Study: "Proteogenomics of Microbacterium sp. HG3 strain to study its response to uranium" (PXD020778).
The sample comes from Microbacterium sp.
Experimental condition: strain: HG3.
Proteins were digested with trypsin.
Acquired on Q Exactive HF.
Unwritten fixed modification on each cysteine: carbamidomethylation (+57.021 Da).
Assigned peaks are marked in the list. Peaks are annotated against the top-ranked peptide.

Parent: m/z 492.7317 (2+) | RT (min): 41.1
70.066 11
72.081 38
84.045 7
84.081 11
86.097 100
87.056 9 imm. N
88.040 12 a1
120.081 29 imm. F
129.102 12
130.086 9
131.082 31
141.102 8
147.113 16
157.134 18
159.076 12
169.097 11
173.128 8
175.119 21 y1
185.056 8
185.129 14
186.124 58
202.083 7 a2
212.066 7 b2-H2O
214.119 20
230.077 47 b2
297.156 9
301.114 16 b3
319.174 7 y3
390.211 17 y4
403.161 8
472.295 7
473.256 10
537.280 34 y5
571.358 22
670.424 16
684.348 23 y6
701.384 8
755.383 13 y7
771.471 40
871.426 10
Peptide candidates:
1. DNAFFASGR (0.99)
Elemental formula: C43H61N13O14
Calculated mass: 983.4461 Da
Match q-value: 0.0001
Residues the ladder does not order: D1-N2, S7-G8